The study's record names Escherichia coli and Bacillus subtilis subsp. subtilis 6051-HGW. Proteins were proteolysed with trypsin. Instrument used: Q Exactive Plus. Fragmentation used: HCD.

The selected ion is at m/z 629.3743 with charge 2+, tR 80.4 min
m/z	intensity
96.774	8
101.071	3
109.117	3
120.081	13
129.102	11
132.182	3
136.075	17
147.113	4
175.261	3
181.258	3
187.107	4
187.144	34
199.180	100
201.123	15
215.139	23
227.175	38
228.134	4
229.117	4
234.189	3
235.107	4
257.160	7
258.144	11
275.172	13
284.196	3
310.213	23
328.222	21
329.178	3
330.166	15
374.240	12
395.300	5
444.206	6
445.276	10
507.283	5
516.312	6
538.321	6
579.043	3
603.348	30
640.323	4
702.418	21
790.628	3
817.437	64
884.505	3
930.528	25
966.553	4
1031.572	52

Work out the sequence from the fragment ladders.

From precursor m/z 629.3743 and charge 2+, the neutral mass comes to 1256.734 Da.

Starting from water plus a proton (19.018), the y series reads from the C-terminus:
y1 147.113: +128.095 = K
y2 275.172: +128.059 = Q
y3 374.240: +99.068 = V
y4 445.276: +71.036 = A
y5 516.312: +71.036 = A
y6 603.348: +87.036 = S
y7 702.418: +99.070 = V
y8 817.437: +115.019 = D
y9 930.528: +113.091 = L/I
y10 1031.572: +101.044 = T
From the final y ion to the whole peptide (MH+): 226.17 = perhaps L/I + L/I

The b-ion series, read from the N-terminus, with a start of 1.007 (one proton):
b2 227.175: +226.168 = perhaps L/I + L/I
b3 328.222: +101.047 = T
b? 884.505: +556.283 = an unresolved gap
Going from the last b ion to the whole peptide (MH+ minus water): 355.23 = an unresolved gap

These singly charged ions give only part of the sequence: <gap 226.168>TLDVSAAVQK. Mass does not tell L from I, so L stands for either.

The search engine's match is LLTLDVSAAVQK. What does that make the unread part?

226.168: LL, 226.168 by calculation
The peptide's calculated mass is 1256.734 Da.

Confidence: firm, 99%
Peak assignments: imm(Q) (101.07) | y1-H2O (129.10) | y1 (147.11) | internal VS (187.11) | internal LT-CO (187.14) | a2 (199.18) | internal LD-CO (201.12) | internal LT (215.14) | b2 (227.18) | internal VQ (228.13) | internal LD (229.12) | y2-H2O (257.16) | y2-NH3 (258.14) | y2 (275.17) | b3-H2O (310.21) | b3 (328.22) | internal TLD (330.17) | y3 (374.24) | y4 (445.28) | y10-H2O++ (507.28) | y5 (516.31) | b5-H2O (538.32) | y6 (603.35) | y7 (702.42) | y8 (817.44) | b9 (884.51) | y9 (930.53) | y10 (1031.57)